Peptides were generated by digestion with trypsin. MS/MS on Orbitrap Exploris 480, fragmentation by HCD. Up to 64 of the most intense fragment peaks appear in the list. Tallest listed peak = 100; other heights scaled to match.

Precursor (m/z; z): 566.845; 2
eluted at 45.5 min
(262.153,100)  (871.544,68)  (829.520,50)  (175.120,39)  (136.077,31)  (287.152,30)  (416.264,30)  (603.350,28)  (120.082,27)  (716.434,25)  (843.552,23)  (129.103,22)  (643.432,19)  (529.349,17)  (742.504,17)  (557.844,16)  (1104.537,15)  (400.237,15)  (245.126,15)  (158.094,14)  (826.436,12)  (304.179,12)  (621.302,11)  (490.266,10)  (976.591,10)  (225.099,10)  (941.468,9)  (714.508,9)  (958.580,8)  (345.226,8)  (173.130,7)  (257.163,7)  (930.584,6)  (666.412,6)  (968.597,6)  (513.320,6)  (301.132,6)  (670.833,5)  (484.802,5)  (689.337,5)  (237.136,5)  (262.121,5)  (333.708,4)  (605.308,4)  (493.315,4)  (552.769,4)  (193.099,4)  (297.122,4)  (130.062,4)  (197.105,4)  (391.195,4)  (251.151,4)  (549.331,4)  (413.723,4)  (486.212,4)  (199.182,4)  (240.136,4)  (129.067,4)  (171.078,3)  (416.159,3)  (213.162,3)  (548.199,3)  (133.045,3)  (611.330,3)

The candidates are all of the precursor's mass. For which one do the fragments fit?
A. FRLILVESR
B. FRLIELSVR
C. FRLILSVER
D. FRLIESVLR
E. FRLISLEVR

A = FRLILVESR.

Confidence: 0.99
Fragment ions: 120.082 -> immonium F, 158.094 -> y1-NH3+, 175.120 -> y1+, 213.162 -> internal LV, 245.126 -> y2-NH3+, 257.163 -> b4-NH3++, 262.153 -> y2+, 287.152 -> b2-NH3+, 304.179 -> b2+, 391.195 -> y3+, 400.237 -> b3-NH3+, 484.802 -> y8-NH3++, 490.266 -> y4+, 493.315 -> y8++, 513.320 -> b4-NH3+, 557.844 -> precursor-H2O++, 603.350 -> y5+, 643.432 -> b5+, 714.508 -> a6+, 716.434 -> y6+, 742.504 -> b6+, 829.520 -> y7+, 843.552 -> a7+, 871.544 -> b7+, 930.584 -> a8+, 958.580 -> b8+, 968.597 -> y8-NH3+